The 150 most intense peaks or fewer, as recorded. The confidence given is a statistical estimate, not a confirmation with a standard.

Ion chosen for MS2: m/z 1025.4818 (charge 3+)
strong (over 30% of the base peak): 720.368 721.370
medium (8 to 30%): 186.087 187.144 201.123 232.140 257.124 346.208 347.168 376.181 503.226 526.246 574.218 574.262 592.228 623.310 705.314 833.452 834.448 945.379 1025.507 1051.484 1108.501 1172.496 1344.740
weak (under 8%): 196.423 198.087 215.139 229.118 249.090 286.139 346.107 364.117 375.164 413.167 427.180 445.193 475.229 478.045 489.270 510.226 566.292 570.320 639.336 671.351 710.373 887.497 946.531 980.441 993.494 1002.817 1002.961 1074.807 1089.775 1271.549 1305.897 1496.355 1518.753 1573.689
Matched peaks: 232.140 is y2, 347.168 is y3, 510.226 is y4, 945.379 is y8, 1172.496 is y11, 215.139 is b2, 445.193 is b4, 980.441 is y9-CH4SO, 1051.484 is y10-CH4SO, 1108.501 is y11-CH4SO, 1573.689 is y16-CH4SO, 427.180 is b4-H2O, 187.144 is a2
Assignment: TIDDAPEGELLAVLSSGAYGAVM[Oxidation]SSNYN[Deamidated]GR
Certainty: 0.60
Observed mass: 3073.424 Da

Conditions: Biological source: Chlorobaculum tepidum TLS. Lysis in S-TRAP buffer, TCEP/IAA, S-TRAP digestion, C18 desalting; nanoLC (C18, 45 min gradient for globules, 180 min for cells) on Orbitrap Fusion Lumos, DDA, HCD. Recorded for this sample: material: whole cell lysate; time: 40 hours post incubation. Protein cleavage by trypsin. Fragmentation was carried out by HCD.